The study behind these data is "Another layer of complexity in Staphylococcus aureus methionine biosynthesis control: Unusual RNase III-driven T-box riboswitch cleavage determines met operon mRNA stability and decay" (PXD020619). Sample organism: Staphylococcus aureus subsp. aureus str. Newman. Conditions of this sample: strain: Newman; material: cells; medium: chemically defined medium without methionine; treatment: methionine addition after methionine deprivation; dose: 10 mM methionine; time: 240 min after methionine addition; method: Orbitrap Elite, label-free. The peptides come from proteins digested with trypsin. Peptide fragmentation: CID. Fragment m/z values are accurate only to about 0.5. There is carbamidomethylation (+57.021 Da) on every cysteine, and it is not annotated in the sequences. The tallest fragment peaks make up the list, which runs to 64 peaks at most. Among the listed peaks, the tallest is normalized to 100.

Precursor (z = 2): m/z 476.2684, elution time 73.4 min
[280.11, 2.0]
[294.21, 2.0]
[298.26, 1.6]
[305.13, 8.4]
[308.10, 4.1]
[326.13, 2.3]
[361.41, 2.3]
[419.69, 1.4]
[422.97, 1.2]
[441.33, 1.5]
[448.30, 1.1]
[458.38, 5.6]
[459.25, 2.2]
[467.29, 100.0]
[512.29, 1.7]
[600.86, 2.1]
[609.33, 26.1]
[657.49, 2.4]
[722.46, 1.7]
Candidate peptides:
1. QTIPAFFK (prob. 0.99)
PTMs: none
Chemical formula: C47H70N10O11
Calculated mass: 950.5226 Da
Explained intensity: 82%
Cleavages seen: 2 of 7
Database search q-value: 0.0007
Organism: Staphylococcus aureus
Neutral mass: 950.522 Da
Fragment matches:
294.21  y2
609.33  y5
305.13  y5++
326.13  b3-NH3
467.29  p-H2O++